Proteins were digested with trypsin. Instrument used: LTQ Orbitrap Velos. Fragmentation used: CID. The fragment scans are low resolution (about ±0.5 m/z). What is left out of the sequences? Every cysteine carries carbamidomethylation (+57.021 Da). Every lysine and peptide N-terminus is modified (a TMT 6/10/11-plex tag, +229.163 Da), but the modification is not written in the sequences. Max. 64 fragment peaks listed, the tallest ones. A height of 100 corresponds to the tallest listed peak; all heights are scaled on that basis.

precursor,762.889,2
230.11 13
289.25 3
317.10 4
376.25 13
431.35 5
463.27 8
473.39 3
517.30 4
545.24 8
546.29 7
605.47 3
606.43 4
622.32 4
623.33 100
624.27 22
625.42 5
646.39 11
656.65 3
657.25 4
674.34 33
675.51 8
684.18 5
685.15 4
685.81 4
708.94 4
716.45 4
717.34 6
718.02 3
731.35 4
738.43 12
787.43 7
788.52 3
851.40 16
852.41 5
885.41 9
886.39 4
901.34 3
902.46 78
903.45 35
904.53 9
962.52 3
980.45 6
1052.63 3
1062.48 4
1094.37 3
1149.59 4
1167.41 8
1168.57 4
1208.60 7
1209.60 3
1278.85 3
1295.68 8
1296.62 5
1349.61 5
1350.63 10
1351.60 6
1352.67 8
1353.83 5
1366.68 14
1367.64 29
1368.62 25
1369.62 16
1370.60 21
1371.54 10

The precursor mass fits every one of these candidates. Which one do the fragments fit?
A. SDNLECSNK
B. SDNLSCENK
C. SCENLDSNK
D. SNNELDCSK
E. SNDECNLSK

It's D: SNNELDCSK.

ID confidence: near certain
Matched peaks: 289.25 -> a1 | 317.10 -> b1 | 376.25 -> y1 | 431.35 -> b2 | 463.27 -> y2 | 517.30 -> a3 | 545.24 -> b3 | 623.33 -> y3 | 624.27 -> y3 13C | 646.39 -> a4 | 657.25 -> b4-NH3 | 674.34 -> b4 | 675.51 -> b4 13C | 738.43 -> y4 | 787.43 -> b5 | 788.52 -> b5 13C | 851.40 -> y5 | 852.41 -> y5 13C | 885.41 -> b6-NH3 | 886.39 -> b6-NH3 13C | 902.46 -> b6 | 903.45 -> b6 13C | 962.52 -> y6-H2O | 980.45 -> y6 | 1062.48 -> b7 | 1149.59 -> b8 | 1208.60 -> y8 | 1209.60 -> y8 13C